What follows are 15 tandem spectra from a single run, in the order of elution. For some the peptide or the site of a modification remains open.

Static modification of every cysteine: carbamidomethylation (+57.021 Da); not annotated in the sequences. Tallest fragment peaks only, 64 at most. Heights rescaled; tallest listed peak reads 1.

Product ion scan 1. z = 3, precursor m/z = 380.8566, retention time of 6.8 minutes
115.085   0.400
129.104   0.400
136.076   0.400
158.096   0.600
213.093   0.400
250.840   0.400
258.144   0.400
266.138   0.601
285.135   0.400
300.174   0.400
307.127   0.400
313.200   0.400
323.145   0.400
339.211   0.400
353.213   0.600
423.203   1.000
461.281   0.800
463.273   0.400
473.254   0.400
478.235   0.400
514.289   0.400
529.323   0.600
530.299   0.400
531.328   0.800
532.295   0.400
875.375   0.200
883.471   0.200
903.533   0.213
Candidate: unidentified

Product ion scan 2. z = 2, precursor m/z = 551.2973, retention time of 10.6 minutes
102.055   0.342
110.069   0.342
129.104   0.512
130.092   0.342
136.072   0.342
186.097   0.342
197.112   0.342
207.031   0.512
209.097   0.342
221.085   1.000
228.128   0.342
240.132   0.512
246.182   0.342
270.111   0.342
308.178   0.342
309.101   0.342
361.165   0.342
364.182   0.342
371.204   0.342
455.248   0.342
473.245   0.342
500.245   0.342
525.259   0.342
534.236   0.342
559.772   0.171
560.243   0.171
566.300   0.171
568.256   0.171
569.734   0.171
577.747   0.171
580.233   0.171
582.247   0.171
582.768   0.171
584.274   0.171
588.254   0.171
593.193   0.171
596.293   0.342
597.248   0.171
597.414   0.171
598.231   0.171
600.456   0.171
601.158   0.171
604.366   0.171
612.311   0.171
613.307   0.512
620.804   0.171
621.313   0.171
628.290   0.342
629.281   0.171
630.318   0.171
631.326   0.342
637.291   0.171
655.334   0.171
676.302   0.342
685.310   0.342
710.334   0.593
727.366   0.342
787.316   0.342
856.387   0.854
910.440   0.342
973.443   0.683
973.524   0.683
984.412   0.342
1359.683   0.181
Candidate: KGGQELNEVK
How sure: 50%
Peak annotations:
102.055 → imm E
129.104 → y1-H2O
246.182 → y2
371.204 → b4
500.245 → b5
596.293 → b6-NH3
710.334 → b7-NH3
727.366 → b7

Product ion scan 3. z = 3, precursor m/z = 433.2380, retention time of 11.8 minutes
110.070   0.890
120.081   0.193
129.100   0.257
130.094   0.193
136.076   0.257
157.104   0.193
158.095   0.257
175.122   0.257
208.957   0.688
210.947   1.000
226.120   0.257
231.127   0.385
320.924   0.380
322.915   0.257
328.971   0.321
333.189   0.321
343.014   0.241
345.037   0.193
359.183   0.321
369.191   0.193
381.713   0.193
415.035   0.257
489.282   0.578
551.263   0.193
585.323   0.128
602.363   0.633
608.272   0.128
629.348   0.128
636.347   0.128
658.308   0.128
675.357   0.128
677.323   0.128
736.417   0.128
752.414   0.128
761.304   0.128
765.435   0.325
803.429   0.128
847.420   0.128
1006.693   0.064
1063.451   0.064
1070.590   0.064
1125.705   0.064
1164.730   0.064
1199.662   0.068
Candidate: no confident match

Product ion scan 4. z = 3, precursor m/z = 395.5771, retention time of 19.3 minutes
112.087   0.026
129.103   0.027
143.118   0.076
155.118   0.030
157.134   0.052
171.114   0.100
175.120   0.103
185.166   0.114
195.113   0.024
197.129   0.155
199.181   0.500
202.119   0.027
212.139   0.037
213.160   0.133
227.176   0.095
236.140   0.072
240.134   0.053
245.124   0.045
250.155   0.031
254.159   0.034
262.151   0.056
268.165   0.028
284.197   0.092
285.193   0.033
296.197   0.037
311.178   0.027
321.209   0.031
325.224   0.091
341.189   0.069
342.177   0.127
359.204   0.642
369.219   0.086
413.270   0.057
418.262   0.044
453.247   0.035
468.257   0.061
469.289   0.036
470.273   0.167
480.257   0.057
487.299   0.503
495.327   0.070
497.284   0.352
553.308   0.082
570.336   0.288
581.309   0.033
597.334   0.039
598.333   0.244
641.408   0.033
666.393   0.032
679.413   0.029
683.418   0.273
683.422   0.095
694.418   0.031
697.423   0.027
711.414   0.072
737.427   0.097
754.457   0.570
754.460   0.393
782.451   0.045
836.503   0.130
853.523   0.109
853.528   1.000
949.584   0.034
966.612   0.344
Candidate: not identified

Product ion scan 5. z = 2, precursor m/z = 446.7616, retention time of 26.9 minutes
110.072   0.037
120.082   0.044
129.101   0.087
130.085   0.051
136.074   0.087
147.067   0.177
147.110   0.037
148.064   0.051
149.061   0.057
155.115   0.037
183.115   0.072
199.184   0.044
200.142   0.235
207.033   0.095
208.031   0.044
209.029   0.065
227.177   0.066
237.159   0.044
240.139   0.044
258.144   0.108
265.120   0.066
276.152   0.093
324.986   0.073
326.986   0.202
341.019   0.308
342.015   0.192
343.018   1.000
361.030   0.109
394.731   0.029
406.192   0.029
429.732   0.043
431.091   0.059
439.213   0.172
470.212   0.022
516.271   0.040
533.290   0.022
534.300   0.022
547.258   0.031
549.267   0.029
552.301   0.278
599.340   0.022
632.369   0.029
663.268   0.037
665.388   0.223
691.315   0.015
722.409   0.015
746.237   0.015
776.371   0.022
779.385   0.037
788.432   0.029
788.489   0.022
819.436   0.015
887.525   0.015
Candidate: NLILYEK
How sure: 90%
Monoisotopic mass: 891.5066 Da
Explained intensity: 30%
Bonds covered: 5 of 6
Taxon: Oryctolagus cuniculus
Peak annotations:
129.101 → y1-H2O
130.085 → y1-NH3
136.074 → imm Y
147.110 → y1
200.142 → a2
258.144 → y2-H2O
276.152 → y2
406.192 → LYE internal
439.213 → y3
534.300 → y4-H2O
552.301 → y4
599.340 → b5-H2O
665.388 → y5

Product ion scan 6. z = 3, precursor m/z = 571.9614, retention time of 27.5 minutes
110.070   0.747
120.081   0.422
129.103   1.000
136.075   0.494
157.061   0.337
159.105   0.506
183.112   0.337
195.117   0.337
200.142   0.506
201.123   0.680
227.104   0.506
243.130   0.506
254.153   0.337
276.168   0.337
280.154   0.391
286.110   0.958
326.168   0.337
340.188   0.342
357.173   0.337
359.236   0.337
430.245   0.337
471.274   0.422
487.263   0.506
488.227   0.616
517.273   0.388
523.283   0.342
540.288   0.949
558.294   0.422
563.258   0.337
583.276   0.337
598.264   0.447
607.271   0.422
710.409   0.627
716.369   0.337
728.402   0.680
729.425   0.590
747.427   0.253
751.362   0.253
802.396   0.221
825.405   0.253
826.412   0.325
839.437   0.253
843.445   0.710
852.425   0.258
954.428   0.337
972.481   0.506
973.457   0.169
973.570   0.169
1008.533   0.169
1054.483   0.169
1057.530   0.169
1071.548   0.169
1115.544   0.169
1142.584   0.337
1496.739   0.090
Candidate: unknown

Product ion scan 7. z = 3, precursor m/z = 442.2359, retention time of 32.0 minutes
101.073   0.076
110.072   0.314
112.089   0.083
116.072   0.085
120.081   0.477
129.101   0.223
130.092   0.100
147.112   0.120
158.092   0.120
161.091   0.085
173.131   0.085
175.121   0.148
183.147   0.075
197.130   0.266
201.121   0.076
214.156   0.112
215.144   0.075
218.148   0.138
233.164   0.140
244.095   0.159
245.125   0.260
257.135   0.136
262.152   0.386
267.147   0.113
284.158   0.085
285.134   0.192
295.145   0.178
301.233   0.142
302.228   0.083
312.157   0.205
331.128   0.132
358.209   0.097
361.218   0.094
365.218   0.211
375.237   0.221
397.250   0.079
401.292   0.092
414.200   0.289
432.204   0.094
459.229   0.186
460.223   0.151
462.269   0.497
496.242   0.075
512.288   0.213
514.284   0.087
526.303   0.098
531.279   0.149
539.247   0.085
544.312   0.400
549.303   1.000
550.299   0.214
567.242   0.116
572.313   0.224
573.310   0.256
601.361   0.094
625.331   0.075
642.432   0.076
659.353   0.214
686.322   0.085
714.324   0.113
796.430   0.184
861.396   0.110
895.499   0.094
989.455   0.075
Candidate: unassigned

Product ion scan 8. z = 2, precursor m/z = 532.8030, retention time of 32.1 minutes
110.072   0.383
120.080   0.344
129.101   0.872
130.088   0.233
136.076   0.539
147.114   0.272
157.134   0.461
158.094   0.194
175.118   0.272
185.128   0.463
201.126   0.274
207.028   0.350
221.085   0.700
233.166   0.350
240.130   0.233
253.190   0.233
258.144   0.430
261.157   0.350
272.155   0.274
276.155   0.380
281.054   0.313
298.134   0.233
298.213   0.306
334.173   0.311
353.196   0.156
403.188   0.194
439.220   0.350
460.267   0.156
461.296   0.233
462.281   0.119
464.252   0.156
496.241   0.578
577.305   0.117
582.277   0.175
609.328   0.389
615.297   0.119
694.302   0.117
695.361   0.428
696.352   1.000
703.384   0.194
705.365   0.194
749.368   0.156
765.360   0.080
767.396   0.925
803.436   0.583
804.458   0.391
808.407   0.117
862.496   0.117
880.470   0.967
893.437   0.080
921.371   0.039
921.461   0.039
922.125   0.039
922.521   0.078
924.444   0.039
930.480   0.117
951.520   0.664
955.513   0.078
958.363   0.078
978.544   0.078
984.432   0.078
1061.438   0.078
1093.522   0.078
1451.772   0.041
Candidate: no confident match

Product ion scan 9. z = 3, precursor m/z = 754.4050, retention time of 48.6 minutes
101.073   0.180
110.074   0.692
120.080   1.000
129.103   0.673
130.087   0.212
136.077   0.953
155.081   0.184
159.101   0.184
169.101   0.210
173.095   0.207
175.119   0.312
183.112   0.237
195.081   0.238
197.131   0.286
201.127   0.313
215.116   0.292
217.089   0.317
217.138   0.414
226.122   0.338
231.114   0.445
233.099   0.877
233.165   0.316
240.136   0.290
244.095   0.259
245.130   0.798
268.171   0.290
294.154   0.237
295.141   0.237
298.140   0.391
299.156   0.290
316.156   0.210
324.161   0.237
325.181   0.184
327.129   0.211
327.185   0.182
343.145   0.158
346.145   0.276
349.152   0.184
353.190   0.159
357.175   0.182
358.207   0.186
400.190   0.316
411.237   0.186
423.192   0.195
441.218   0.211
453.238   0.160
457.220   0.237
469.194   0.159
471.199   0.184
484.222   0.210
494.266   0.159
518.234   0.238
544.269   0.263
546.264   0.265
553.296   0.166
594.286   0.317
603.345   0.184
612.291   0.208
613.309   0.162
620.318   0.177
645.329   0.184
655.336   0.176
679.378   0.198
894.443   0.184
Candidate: no peptide assigned

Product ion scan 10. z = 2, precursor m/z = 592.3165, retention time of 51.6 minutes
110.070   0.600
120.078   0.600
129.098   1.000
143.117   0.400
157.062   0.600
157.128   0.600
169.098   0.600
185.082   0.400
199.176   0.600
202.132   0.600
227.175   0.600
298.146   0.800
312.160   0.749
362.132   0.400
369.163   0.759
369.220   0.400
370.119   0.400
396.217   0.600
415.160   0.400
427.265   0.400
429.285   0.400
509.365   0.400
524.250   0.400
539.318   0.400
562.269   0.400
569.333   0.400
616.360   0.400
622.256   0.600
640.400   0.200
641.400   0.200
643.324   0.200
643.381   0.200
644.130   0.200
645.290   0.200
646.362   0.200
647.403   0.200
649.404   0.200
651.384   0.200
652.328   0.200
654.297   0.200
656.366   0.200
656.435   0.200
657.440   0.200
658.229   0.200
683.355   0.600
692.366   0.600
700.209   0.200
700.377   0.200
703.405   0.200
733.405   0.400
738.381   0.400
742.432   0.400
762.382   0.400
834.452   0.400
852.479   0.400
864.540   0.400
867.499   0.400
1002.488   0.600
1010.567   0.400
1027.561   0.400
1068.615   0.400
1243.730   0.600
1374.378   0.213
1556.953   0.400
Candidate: no peptide assigned

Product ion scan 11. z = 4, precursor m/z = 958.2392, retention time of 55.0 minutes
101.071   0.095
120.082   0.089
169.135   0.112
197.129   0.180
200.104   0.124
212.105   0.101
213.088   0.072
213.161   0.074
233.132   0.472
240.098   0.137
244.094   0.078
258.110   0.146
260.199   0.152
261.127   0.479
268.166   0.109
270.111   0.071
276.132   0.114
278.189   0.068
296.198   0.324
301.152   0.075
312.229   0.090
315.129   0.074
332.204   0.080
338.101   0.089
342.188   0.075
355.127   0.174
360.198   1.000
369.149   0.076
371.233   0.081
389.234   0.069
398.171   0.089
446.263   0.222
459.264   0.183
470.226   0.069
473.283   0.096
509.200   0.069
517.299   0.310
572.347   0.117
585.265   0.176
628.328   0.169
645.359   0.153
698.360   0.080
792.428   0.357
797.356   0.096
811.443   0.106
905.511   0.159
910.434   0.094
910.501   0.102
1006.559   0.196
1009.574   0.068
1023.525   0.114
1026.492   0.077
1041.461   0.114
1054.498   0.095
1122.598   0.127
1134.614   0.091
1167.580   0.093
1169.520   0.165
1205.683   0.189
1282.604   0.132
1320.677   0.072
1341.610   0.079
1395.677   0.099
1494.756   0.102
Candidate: M(ox)LVVLLQANRDPDSGIDTAQVEQDAQTLFQAGELK
How sure: 90%
Monoisotopic mass: 3828.9204 Da
Explained intensity: 66%
Bonds covered: 14 of 34
Taxon: Oryctolagus cuniculus
Peak annotations:
101.071 → imm Q
120.082 → imm F
197.129 → b2-CH4SO
200.104 → QA internal
213.088 → DP internal
213.161 → LV internal
233.132 → a2
240.098 → EQ-H2O internal
244.094 → QD internal
258.110 → EQ internal
260.199 → y2
261.127 → b2
276.132 → FQ internal
296.198 → b3-CH4SO
301.152 → TAQ internal
312.229 → LVV internal
315.129 → QDA internal
332.204 → a3
342.188 → b3-H2O
360.198 → b3
371.233 → y3-H2O
389.234 → y3
446.263 → y4
459.264 → b4
470.226 → PDSGI internal
517.299 → y5
572.347 → b5
628.328 → y6-NH3
645.359 → y6
792.428 → y7
905.511 → y8
1006.559 → y9
1134.614 → y10
1320.677 → y12

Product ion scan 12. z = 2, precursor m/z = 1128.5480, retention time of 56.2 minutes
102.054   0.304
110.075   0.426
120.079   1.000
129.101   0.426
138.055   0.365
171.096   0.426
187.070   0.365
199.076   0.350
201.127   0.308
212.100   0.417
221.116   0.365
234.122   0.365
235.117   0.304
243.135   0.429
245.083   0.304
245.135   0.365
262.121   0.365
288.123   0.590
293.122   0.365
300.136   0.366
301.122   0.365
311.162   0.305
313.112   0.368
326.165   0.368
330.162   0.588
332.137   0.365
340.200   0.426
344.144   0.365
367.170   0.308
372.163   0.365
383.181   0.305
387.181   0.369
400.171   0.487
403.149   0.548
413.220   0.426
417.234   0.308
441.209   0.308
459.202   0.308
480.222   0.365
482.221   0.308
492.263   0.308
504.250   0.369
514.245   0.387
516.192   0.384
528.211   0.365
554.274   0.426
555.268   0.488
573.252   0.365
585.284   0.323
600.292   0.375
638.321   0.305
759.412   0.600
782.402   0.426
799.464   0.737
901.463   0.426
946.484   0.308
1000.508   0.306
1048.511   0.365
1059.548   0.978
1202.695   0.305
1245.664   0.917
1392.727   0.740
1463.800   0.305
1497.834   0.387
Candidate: NFDSLSEAFSVASAAAALSQNR
How sure: 90%
Monoisotopic mass: 2255.0818 Da
Explained intensity: 21%
Bonds covered: 6 of 21
Taxon: Oryctolagus cuniculus
Peak annotations:
102.054 → imm E
120.079 → imm F
234.122 → a2
262.121 → b2
504.250 → y4
759.412 → y7
1059.548 → y11
1245.664 → y13
1392.727 → y14

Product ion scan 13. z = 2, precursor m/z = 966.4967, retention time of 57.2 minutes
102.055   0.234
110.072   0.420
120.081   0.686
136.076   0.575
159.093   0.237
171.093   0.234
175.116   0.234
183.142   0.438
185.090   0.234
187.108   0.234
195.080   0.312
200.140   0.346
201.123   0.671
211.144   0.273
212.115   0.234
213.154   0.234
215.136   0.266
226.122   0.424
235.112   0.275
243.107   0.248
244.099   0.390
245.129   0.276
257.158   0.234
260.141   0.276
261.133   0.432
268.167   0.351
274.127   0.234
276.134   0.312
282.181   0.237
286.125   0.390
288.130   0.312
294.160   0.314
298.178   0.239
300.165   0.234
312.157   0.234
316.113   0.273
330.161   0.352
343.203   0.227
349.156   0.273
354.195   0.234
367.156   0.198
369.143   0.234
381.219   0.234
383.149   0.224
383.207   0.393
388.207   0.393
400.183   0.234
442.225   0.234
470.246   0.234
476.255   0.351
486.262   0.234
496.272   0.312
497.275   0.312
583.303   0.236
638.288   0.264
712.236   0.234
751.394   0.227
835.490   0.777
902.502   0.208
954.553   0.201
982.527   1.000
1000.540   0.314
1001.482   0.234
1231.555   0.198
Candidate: not identified

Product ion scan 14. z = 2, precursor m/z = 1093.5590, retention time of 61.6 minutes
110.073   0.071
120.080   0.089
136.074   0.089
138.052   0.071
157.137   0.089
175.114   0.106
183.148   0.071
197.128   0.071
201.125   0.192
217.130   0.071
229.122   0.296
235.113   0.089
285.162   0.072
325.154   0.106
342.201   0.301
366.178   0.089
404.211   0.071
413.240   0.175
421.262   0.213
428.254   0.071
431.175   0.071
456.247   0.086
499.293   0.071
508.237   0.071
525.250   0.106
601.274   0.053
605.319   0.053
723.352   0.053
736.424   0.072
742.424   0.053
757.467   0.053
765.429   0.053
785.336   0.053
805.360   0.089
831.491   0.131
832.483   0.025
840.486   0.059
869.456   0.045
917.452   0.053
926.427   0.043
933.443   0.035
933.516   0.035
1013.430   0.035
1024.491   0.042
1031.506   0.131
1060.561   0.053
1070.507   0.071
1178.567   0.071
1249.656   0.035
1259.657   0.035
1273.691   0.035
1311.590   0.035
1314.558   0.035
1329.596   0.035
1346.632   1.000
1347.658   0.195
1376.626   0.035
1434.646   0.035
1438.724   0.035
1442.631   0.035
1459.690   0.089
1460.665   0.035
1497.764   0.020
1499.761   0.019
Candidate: DILALSNLPAFSSFSSDFVR
How sure: 90%
Monoisotopic mass: 2185.1055 Da
Explained intensity: 43%
Bonds covered: 6 of 19
Taxon: Oryctolagus cuniculus
Peak annotations:
120.080 → imm F
201.125 → a2
229.122 → b2
342.201 → b3
413.240 → b4
421.262 → y3
428.254 → LSNL internal
840.486 → b8
926.427 → y8-H2O
1178.567 → y10
1329.596 → y12-NH3
1346.632 → y12

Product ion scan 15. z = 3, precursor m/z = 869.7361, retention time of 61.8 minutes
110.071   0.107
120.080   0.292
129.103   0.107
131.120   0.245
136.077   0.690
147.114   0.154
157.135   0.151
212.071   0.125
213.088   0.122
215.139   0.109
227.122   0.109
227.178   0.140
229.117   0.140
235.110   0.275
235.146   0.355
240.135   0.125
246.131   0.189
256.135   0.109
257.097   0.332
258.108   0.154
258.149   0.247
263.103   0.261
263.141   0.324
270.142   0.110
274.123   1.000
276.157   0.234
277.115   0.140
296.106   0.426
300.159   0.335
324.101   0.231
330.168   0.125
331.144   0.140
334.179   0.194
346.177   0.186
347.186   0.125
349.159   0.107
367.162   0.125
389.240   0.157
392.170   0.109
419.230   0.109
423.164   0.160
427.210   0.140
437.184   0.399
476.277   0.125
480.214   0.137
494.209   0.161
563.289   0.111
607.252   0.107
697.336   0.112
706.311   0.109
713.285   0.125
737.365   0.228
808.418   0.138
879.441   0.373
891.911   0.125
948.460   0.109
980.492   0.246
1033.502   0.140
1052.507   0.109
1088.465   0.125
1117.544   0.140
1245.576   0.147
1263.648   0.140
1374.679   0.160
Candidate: unidentified

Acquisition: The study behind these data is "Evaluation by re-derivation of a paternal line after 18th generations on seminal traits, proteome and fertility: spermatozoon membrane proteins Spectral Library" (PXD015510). Organism: Oryctolagus cuniculus cuniculus. The study asks whether 18 generations of selection for daily growth in a paternal rabbit line changed seminal traits, seminal plasma and sperm proteome, and fertility, comparing two groups re-derived from vitrified embryos. This dataset is the spectral library for spermatozoon membrane proteins, built from a pool of all membrane samples. Conditions of this sample: strain: paternal line R; material: spermatozoa. The proteins were cleaved with trypsin. Measurements were performed with TripleTOF 5600 as the instrument.